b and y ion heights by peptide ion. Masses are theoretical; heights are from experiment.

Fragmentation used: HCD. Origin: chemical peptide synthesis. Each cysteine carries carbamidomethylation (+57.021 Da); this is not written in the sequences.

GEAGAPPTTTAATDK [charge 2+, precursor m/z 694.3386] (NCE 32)
147.113 20 y1+
187.071 120 b2+
258.108 130 b3+
262.140 10 y2+
315.130 70 b4+
363.187 20 y3+
386.167 110 b5+
434.225 20 y4+
453.232 70 y9++
483.220 10 b6+
501.759 969 y10++
505.262 20 y5+
606.309 20 y6+
707.357 30 y7+
808.405 40 y8+
905.457 170 y9+
1002.510 999 y10+
1073.547 30 y11+
1130.569 50 y12+
1201.606 20 y13+

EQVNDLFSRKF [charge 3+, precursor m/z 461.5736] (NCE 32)
166.086 120 y1+
258.108 80 b2+
269.161 30 y4++
294.181 40 y2+
342.695 130 y5++
399.237 150 y6++
450.282 60 y3+
456.751 140 y7++
513.772 340 y8++
537.314 649 y4+
563.306 140 y9++
684.383 999 y5+
797.467 270 y6+
912.494 200 y7+
1026.537 90 y8+

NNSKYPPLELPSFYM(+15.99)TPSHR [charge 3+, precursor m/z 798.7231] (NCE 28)
175.119 78 y1+
229.093 137 b2+
316.125 59 b3+
352.672 59 b6++
401.198 78 b7++
444.220 59 b4+
454.208 39 y7++
457.740 20 b8++
496.263 196 y4+
522.261 196 b9++
527.742 78 y8++
571.258 59 y9++
578.803 78 b10++
597.310 137 y5+
607.283 255 b5+
619.785 999 y10++
627.330 20 b11++
676.327 215 y11++
704.336 59 b6+
744.346 157 y6+
894.443 372 y15++
907.409 215 y7+
914.473 98 b8+
975.975 59 y16++
1043.516 411 b9+
1054.477 118 y8+
1083.538 20 y18++
1141.510 157 y9+
1156.600 333 b10+
1238.562 666 y10+
1351.646 39 y11+

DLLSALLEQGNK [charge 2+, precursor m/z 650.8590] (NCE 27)
147.113 40 y1+
229.118 999 b2+
261.156 40 y2+
318.177 140 y3+
342.202 310 b3+
401.227 10 y7++
429.234 130 b4+
436.745 10 y8++
446.236 140 y4+
480.261 10 y9++
500.271 130 b5+
536.803 90 y10++
575.278 340 y5+
613.356 150 b6+
688.362 460 y6+
726.440 40 b7+
801.446 400 y7+
855.482 30 b8+
872.484 330 y8+
959.516 779 y9+
1072.600 190 y10+

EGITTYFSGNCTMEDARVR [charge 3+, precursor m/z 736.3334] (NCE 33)
175.119 280 y1+
187.071 230 b2+
251.166 20 y4++
274.187 30 y2+
300.155 80 b3+
401.203 30 b4+
501.326 300 y4+
569.261 30 y9++
616.353 60 y5+
626.282 20 y10++
654.793 180 y11++
698.309 569 y12++
771.843 999 y13++
853.375 839 y14++
903.898 759 y15++
954.422 819 y16++
1010.964 30 y17++
1039.475 20 y18++

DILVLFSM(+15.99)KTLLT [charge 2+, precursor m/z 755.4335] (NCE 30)
120.066 70 y1+
229.118 689 b2+
233.150 250 y2+
342.202 999 b3+
441.271 549 b4+
554.355 150 b5+
575.376 40 y5+
582.820 70 b10++
701.423 70 b6+
722.412 40 y6+
788.455 40 b7+
809.444 150 y7+
956.512 170 y8+
1063.586 30 b9+
1069.596 150 y9+
1164.633 190 b10+
1168.665 40 y10+
1277.717 190 b11+

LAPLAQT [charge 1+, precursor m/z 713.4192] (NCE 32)
185.128 100 b2+
248.124 200 y2+
282.181 929 b3+
319.161 170 y3+
395.265 220 b4+
466.302 170 b5+
529.298 999 y5+
594.361 50 b6+
600.335 40 y6+

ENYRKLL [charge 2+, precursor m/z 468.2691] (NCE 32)
132.102 370 y1+
244.093 130 b2+
245.186 210 y2+
346.180 70 b5++
346.726 100 y5++
373.281 60 y3+
402.722 999 b6++
403.748 340 y6++
529.382 220 y4+
563.257 150 b4+
691.352 749 b5+
692.445 539 y5+
804.436 310 b6+
806.488 270 y6+

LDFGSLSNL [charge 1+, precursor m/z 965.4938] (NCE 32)
229.118 522 b2+
246.145 328 y2+
333.177 283 y3+
433.208 149 b4+
520.240 999 b5+
633.324 358 b6+
720.356 179 b7+

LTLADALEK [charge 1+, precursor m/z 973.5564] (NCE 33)
147.113 200 y1+
215.139 400 b2+
276.155 390 y2+
328.223 140 b3+
389.239 589 y3+
399.260 230 b4+
460.277 999 y4+
514.287 490 b5+
575.304 559 y5+
585.324 819 b6+
646.341 490 y6+
698.408 200 b7+
759.425 340 y7+
827.451 90 b8+
860.472 110 y8+

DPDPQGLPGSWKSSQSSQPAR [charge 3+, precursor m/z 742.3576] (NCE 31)
175.119 60 y1+
213.087 230 b2+
328.114 250 b3+
343.209 110 y3+
425.167 20 b4+
471.267 20 y4+
538.278 60 y10++
553.225 20 b5+
558.299 50 y5+
610.247 20 b6+
631.318 40 y11++
645.331 120 y6+
674.834 40 y12++
703.345 50 y13++
723.331 100 b7+
751.871 999 y14++
773.390 70 y7+
808.413 70 y15++
836.924 230 y16++
860.422 150 y8+
900.953 50 y17++
947.454 380 y9+
949.479 360 y18++
964.437 10 b10+
1006.993 40 y19++
1075.549 130 y10+
1261.628 40 y11+
1348.660 10 y12+
1405.682 20 y13+
1502.735 180 y14+
1672.840 10 y16+

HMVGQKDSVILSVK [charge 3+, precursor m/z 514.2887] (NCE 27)
147.113 833 y1+
269.107 666 b2+
333.213 166 y3+
368.175 333 b3+
398.692 999 b7++
425.197 166 b4+
442.208 333 b8++
446.297 333 y4+
491.742 166 b9++
494.806 333 y9++
548.284 166 b10++
553.255 666 b5+
559.381 666 y5+
587.346 333 y11++
636.880 999 y12++
658.450 333 y6+
702.400 833 y13++
745.482 666 y7+
860.509 833 y8+